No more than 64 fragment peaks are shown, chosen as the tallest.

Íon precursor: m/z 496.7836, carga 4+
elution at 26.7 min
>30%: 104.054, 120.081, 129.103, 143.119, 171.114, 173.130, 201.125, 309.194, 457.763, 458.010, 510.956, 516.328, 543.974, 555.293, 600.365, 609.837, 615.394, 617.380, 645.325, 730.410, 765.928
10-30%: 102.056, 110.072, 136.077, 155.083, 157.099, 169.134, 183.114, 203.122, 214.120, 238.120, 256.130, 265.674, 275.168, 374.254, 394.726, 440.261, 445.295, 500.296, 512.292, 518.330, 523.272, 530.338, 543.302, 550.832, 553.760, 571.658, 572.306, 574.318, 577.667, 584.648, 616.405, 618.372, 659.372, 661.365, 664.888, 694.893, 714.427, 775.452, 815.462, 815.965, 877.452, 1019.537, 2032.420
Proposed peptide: VGPTVAAAVAKAAMESGVARK
Estimated probability: 0.99
Modified residues: none | Elemental formula: C85H150N26O26S | Calculated monoisotopic mass: 1983.0935 Da | Intensity explained: 48% | Bonds covered: 14 of 20 | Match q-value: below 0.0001 | From protein: Malate dehydrogenase (Oxaloacetate-decarboxylating) (DEACI_2825, A0A8S0XCG2) | Neutral mass: 1983.105 Da | Residues the ladder does not order: V1-G2, M14-E15, G17-V18, A19-K21
Peak labels:
y_3+: 374.25
y_5+: 530.34
y_5++: 265.67
y_6+: 617.38
y_6++: 309.19
y_8+: 877.45
y_10+: 1019.54
y_11++: 574.32
y_12++: 609.84
y_13++: 659.37
y_14++: 694.89
y_15++: 730.41
y_16++: 765.93
y_16+++: 510.96
y_17++: 815.46
y_17+++: 543.97
y_18+++: 577.67
y_19++++: 457.76
b_2+: 157.10
a_2+: 129.10
internal-AAA: 214.12
internal-GPT-H2O: 238.12
internal-GPT: 256.13
E immonium: 102.06
M immonium: 104.05
y_19++++ isotope: 458.01
y_17++ isotope: 815.97

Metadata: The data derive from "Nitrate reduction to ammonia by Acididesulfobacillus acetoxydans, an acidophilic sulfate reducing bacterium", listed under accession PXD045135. Species: Acididesulfobacillus acetoxydans. Experimental condition: strain: DSM 29876; material: cells; medium: anoxic basal medium with glycerol and yeast extract; time: mid-exponential phase; treatment: sulfate as electron acceptor (20 mM sulfate). The digesting enzyme was trypsin. Spectra from Orbitrap Exploris 480, fragmentation method HCD.